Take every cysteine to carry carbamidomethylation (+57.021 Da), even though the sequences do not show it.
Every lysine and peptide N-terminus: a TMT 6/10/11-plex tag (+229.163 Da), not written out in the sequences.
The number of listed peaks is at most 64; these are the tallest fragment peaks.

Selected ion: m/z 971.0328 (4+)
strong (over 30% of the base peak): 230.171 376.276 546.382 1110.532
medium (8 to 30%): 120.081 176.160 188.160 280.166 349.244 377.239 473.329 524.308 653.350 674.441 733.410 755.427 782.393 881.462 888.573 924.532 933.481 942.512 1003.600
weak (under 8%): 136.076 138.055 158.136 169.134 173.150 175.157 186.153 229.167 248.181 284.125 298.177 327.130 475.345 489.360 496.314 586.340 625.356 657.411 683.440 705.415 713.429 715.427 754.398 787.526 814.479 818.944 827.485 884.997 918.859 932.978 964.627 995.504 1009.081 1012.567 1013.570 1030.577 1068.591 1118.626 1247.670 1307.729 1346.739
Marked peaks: [(376.276, "y(1)"), (489.360, "y(2)"), (546.382, "y(3)"), (674.441, "y(4)"), (787.526, "y(5)"), (888.573, "y(6)"), (1003.600, "y(7)"), (1118.626, "y(8)"), (1247.670, "y(9)"), (1346.739, "y(10)"), (1009.081, "y(14)++"), (924.532, "y(19)+++"), (377.239, "b(1)"), (524.308, "b(2)"), (653.350, "b(3)"), (782.393, "b(4)"), (881.462, "b(5)"), (995.504, "b(6)"), (1110.532, "b(7)"), (932.978, "b(12)++"), (657.411, "y(4)-NH3"), (349.244, "a(1)"), (496.314, "a(2)"), (625.356, "a(3)"), (754.398, "a(4)"), (284.125, "internal-DPA"), (327.130, "internal-NDP"), (755.427, "internal-PAKND"), (120.081, "F immonium"), (230.171, "whole tag"), (933.481, "b(12)++ isotope")]
Candidate: FFEEVNDPAKNDALEKVEDDTLQGLK
Confidence in the match: 99%
Modified residues: only the fixed ones
Formula: C162[13C]16H282N36[15N]4O55
Calculated mass: 3880.0917 Da
Mass error: +2.7 ppm
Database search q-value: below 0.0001
Protein match: Very long-chain specific acyl-CoA dehydrogenase, mitochondrial (Acadvl, P50544)
Position in protein: 113-138
Taxon: Mus musculus
Observed mass: 3880.102 Da

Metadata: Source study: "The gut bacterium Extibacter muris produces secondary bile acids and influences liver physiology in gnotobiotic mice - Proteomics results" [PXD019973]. The sample was obtained from Mus musculus. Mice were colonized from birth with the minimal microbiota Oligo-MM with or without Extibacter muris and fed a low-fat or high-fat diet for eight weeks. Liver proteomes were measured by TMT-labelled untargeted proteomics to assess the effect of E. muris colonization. Recorded for this sample: material: liver. The peptides result from digestion with trypsin. For these measurements the instrument was Q Exactive HF.